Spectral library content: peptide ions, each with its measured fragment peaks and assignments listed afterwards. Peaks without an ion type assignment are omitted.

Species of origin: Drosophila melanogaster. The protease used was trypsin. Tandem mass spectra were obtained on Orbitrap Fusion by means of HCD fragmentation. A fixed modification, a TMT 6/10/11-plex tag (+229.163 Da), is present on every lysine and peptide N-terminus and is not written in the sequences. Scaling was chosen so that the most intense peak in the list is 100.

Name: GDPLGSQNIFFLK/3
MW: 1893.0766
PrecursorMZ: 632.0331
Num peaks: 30
120.081 34 Imm-F
145.061 6 internal GS
198.087 4 internal SQ-H2O
216.097 7 internal SQ
230.170 41 cleaved tag
243.108 8 internal QN
255.108 5 internal GSQ-H2O
267.149 10 internal FF-CO
273.118 5 internal GSQ
295.143 6 internal FF
376.275 100 y1
402.218 69 b2
489.359 72 y2
499.270 36 b3
584.359 18 a4
612.354 68 b4
636.427 79 y3
669.376 53 b5
728.413 8 a6
738.397 15 b6-H2O
756.407 28 b6
783.495 90 y4
856.473 5 a7
866.457 5 b7-H2O
884.467 24 b7
896.580 8 y5
970.513 7 a8
998.509 57 b8
1010.621 4 y6
1111.592 8 b9
Posterior probability: 99%

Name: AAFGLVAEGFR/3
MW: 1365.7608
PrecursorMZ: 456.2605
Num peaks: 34
120.081 15 Imm-F
143.118 5 internal GL-CO
158.093 10 y1-NH3
171.113 4 internal GL
173.093 5 internal AE-CO
175.119 16 y1
177.103 9 internal FG-CO
187.072 1 internal EG
201.087 6 internal AE
205.098 4 internal FG
230.171 8 cleaved tag
258.109 6 internal AEG
273.213 6 a1
301.208 16 b1
305.161 7 y2-NH3
322.188 2 y2
344.250 7 a2
362.183 8 y3-NH3
372.245 30 b2
379.209 31 y3
490.243 4 y4-H2O
491.227 3 y4-NH3
491.319 8 a3
508.253 21 y4
519.314 28 b3
548.341 4 a4
561.280 1 y5-H2O
562.264 3 y5-NH3
576.336 100 b4
579.289 49 y5
661.426 22 a5
678.360 14 y6
689.421 33 b5
788.490 2 b6
Posterior probability: 99%

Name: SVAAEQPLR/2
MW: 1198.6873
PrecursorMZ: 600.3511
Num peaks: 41
158.092 12 y1-NH3
175.119 74 y1
183.149 20 internal PL-CO
201.087 6 internal AE
211.144 15 internal PL
230.170 61 cleaved tag
240.098 4 internal EQ-H2O
258.108 5 internal EQ
271.176 16 y2-NH3
288.203 3 y2
289.207 16 a1
317.202 43 b1
329.145 3 internal AEQ
339.202 3 internal QPL
368.229 63 y3-NH3
385.255 27 y3
388.275 16 a2
398.260 3 b2-H2O
400.182 3 internal AAEQ
416.270 31 b2
459.313 6 a3
487.307 55 b3
495.304 14 y4-H2O
496.288 14 y4-NH3
513.314 50 y4
530.350 7 a4
558.345 74 b4
591.345 11 precursor-H2O++
642.357 7 y5
659.393 21 a5
687.387 100 b5
713.394 17 y6
784.431 36 y7
787.451 19 a6
797.436 5 b6-H2O
798.421 3 b6-NH3
815.446 93 b6
883.500 27 y8
912.499 5 b7
997.590 3 a8
1025.586 4 b8
Posterior probability: 99%

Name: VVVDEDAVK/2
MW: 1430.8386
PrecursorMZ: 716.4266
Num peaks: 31
171.149 1 internal VV-CO
199.144 1 internal VV
230.170 100 cleaved tag
245.077 2 internal DE
301.243 37 a1
329.238 63 b1
359.249 1 y1-NH3
360.103 3 internal DED
376.275 54 y1
400.312 9 a2
428.306 47 b2
431.140 3 internal DEDA
459.172 2 internal VDED
475.343 17 y2
499.380 3 a3
527.375 19 b3
546.381 51 y3
642.402 38 b4
661.408 13 y4
707.421 3 precursor-H2O++
743.450 3 a5
771.444 9 b5
790.450 23 y5
886.471 43 b6
905.477 20 y6
929.515 3 a7
957.508 23 b7
1004.545 19 y7
1028.582 2 a8
1056.576 13 b8
1103.613 23 y8
Posterior probability: 99%